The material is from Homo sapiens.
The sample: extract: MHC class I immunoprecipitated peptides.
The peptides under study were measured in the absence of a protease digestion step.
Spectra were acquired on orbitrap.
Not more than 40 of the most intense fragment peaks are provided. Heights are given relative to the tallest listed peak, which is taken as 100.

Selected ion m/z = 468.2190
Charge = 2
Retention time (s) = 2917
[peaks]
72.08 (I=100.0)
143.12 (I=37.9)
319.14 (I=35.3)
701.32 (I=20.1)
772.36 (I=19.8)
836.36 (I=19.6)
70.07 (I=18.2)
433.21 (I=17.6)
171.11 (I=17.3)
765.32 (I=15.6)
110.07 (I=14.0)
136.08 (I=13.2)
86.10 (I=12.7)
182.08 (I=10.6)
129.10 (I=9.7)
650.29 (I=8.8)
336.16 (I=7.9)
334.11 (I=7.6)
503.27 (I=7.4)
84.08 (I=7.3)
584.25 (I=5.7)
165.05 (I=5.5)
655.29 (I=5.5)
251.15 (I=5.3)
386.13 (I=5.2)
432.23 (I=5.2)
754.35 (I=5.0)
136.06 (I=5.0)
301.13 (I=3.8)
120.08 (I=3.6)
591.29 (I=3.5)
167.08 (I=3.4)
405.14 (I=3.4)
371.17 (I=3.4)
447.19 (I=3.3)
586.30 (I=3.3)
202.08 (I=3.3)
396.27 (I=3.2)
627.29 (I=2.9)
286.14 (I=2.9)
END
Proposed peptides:
#1 VADM[Oxidation]ALHY (99%)
Modifications: oxidation on M4; Molecular formula: C41H62N10O13S; Theoretical neutral mass: 934.4219 Da; Error: +1.7 ppm; Matched intensity: 77%; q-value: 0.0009; Protein: T-complex protein 1 subunit theta (CCT8, P50990); Location: 297-304
Ions assigned:
- 182.08: y1+ +Y
- 319.14: y2+ +H
- 432.23: y3+ +L
- 503.27: y4+ +A
- 650.29: y5+ +M[Oxidation]
- 765.32: y6+ +D
- 836.36: y7+ +A
- 171.11: b2+ +VA
- 286.14: b3+ +D
- 754.35: b7+
- 301.13: y2-H2O+
- 586.30: y5-CH4SO+
- 701.32: y6-CH4SO+
- 772.36: y7-CH4SO+
- 143.12: a2+
- 251.15: int LH
- 334.11: int ADM[Oxidation]
- 405.14: int ADM[Oxidation]A
- 447.19: int DM[Oxidation]AL
- 72.08: imm V
- 86.10: imm L/I
- 110.07: imm H
- 136.08: imm Y